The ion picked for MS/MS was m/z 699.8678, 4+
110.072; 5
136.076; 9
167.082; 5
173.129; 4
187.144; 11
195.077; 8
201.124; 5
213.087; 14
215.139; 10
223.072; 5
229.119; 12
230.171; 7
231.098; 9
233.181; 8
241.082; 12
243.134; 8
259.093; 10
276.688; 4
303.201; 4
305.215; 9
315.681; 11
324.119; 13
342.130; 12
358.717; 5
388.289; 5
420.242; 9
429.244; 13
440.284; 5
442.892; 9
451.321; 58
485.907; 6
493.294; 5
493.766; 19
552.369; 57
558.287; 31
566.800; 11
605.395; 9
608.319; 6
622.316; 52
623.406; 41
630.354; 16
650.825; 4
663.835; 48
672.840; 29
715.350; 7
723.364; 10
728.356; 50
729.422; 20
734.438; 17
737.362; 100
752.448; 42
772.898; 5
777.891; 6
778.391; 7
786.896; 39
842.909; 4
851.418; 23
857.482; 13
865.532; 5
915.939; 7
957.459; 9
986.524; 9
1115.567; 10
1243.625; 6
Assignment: [TMTpro]-TSHVQEEQTEVEETIEATK[TMTpro]
Match confidence: 0.99
Elemental formula: C106[13C]14H196N26[15N]4O45
Error: +3.5 ppm
Explained intensity: 86%
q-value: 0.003
Source protein: Neurofilament light polypeptide (Nefl, P08551)
Residues: 445-463
Taxon: Mus musculus
Precursor neutral mass: 2795.442 Da
Order taken from the database: T1-S2
Annotation:
110.072; 5 = H immonium
136.076; 9 = unknown
167.082; 5 = unknown
173.129; 4 = unknown
187.144; 11 = internal TI-28
195.077; 8 = unknown
201.124; 5 = internal EV-28
213.087; 14 = internal TE-18
215.139; 10 = internal TI
223.072; 5 = unknown
229.119; 12 = internal EV
230.171; 7 = unknown
231.098; 9 = internal TE
233.181; 8 = unknown
241.082; 12 = internal EE-18
243.134; 8 = internal IE
259.093; 10 = internal EE
276.688; 4 = y2^2
303.201; 4 = y3-18^2
305.215; 9 = whole tag
315.681; 11 = b3^2
324.119; 13 = unknown
342.130; 12 = unknown
358.717; 5 = unknown
388.289; 5 = unknown
420.242; 9 = b5-18^2
429.244; 13 = b5^2
440.284; 5 = unknown
442.892; 9 = unknown
451.321; 58 = y1
485.907; 6 = unknown
493.294; 5 = b2
493.766; 19 = b6^2
552.369; 57 = y2
558.287; 31 = b7^2
566.800; 11 = unknown
605.395; 9 = y3-18
608.319; 6 = unknown
622.316; 52 = b8^2
623.406; 41 = y3
630.354; 16 = b3
650.825; 4 = unknown
663.835; 48 = b9-18^2
672.840; 29 = b9^2
715.350; 7 = unknown
723.364; 10 = unknown
728.356; 50 = b10-18^2
729.422; 20 = b4
734.438; 17 = y4-18
737.362; 100 = b10^2
752.448; 42 = y4
772.898; 5 = unknown
777.891; 6 = b11-18^2
778.391; 7 = b11-18^2 M+1
786.896; 39 = b11^2
842.909; 4 = b12-17^2
851.418; 23 = b12^2
857.482; 13 = b5
865.532; 5 = y5
915.939; 7 = b13^2
957.459; 9 = b14-18^2
986.524; 9 = b6
1115.567; 10 = b7
1243.625; 6 = b8

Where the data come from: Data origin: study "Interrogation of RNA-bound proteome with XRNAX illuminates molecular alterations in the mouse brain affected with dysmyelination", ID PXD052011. The sample under study is from Mus musculus. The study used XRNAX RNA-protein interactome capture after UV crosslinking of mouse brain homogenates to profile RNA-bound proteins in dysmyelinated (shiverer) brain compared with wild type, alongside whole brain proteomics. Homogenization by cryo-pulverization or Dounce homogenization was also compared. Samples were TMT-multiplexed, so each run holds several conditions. Experimental condition: material: whole brain. The protein sample was treated with trypsin for digestion. Recorded with HCD fragmentation (instrument: Q Exactive HF-X).